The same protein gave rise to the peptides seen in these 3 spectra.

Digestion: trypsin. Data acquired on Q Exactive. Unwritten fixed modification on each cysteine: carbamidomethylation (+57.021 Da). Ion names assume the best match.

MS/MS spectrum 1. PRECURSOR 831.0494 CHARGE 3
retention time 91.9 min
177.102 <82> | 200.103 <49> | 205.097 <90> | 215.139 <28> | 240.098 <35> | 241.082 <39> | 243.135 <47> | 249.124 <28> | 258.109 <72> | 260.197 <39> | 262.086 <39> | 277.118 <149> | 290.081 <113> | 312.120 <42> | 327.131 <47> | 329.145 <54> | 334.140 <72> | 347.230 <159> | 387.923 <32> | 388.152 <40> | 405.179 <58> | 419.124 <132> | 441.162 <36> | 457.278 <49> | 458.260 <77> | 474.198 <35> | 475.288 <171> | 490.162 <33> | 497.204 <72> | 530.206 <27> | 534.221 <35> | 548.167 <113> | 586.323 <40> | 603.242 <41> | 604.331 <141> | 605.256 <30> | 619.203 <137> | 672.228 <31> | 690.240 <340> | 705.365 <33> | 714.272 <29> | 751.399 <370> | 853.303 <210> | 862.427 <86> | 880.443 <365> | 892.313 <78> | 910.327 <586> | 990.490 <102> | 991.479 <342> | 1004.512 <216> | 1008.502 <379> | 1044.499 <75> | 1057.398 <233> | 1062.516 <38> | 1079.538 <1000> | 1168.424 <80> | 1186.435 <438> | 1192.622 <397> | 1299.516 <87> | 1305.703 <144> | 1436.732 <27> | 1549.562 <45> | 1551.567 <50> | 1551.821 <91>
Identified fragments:
int. GF-28: 177.102
int. AQ: 200.103
int. GF: 205.097
int. EL-28: 215.139
int. QE-18: 240.098
int. EL: 243.135
int. FE-28: 249.124
int. QE: 258.109
y2: 260.197
a2: 262.086
int. FE: 277.118
b2: 290.081
int. AQE: 329.145
int. GFE: 334.140
y3: 347.230
int. QEF: 405.179
b3: 419.124
y4-18: 457.278
y4-17: 458.260
y4: 475.288
int. YGFE: 497.204
int. QEFE: 534.221
b4: 548.167
y5-18: 586.323
y5: 604.331
b5: 619.203
b6-18: 672.228
b6: 690.240
y6: 751.399
b7: 853.303
y7-18: 862.427
y7: 880.443
b8-18: 892.313
b8: 910.327
y8-18: 990.490
y8-17: 991.479
y8: 1008.502
b9: 1057.398
y9-17: 1062.516
y9: 1079.538
b10-18: 1168.424
b10: 1186.435
y10: 1192.622
b11: 1299.516
y11: 1305.703
Best hit: CEEEAAYGFELLAQEFEQSIK, probability 0.99

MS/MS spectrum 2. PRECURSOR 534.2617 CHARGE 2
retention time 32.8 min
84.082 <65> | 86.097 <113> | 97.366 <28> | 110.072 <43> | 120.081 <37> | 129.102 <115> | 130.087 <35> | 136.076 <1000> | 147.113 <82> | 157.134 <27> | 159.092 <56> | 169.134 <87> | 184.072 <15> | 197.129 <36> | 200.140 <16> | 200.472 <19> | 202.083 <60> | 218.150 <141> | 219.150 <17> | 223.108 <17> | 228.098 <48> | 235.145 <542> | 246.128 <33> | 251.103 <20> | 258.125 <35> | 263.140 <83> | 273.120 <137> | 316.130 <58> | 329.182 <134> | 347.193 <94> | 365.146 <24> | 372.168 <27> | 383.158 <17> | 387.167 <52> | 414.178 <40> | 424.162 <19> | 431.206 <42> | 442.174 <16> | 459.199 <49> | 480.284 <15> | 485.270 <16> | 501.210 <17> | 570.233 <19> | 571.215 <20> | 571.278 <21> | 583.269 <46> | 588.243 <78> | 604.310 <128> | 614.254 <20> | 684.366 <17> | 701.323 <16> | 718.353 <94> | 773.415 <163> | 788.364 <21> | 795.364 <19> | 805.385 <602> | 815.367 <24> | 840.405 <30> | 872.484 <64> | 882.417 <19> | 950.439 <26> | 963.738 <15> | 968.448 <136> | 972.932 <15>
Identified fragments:
immonium K-17: 84.082
y1-18: 129.102
y1-17: 130.087
immonium Y: 136.076
y1: 147.113
immonium W: 159.092
int. SN-18: 184.072
y2-18: 200.140
int. SN: 202.083
y2: 218.150
int. YS-28: 223.108
a2: 235.145
int. YS: 251.103
int. AW: 258.125
b2: 263.140
int. SNA: 273.120
int. WE: 316.130
y3-18: 329.182
y3: 347.193
int. YSN: 365.146
int. NAW: 372.168
int. AWE: 387.167
int. SNAW: 459.199
int. NAWE: 501.210
y5: 604.310
y6-17: 701.323
y6: 718.353
y7-17: 788.364
y7: 805.385
y8-18: 950.439
y8: 968.448
Best hit: VYSNAWEAK, probability 0.99

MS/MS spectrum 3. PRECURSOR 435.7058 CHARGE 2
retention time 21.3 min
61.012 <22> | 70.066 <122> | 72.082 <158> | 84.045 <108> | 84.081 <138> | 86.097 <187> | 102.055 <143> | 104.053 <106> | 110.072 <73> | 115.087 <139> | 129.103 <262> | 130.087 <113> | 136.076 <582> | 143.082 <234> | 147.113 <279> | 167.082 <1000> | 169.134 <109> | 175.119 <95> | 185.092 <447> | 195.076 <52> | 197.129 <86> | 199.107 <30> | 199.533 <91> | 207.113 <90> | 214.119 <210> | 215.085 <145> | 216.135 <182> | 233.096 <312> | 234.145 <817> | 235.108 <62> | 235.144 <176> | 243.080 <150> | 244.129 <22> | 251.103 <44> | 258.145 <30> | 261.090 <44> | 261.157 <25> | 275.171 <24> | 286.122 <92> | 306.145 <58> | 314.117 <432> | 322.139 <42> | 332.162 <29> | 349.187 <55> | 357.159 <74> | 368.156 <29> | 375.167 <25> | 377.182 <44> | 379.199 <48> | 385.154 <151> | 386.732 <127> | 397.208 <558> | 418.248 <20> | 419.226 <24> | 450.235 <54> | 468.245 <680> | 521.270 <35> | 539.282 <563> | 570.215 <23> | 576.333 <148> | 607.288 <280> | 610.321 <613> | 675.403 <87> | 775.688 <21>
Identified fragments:
immonium E-18: 84.045
immonium K-17: 84.081
a1: 102.055
immonium M: 104.053
int. AA-28: 115.087
y1-18: 129.103
y1-17: 130.087
immonium Y: 136.076
int. AA: 143.082
y1: 147.113
int. AY-28: 207.113
int. AAA: 214.119
y2-18: 216.135
a2: 233.096
y2: 234.145
int. AY: 235.108
b2-18: 243.080
int. YS: 251.103
b2: 261.090
int. AAY: 306.145
b3-18: 314.117
int. AYS: 322.139
int. AAAY: 377.182
y3-18: 379.199
b4-18: 385.154
y3: 397.208
y4-18: 450.235
y4: 468.245
y5-18: 521.270
y5: 539.282
y6: 610.321
Best hit: EMAAAYSK, probability 0.99

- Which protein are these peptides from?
  2-hydroxyacyl-CoA dehydratase subunit D (fldB, A0A0B7GS50, Treponema phagedenis).

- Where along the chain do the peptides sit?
  VYSNAWEAK (32-40), CEEEAAYGFELLAQEFEQSIK (239-259), EMAAAYSK (316-323).

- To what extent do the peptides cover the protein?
  38 out of 440 residues (9%).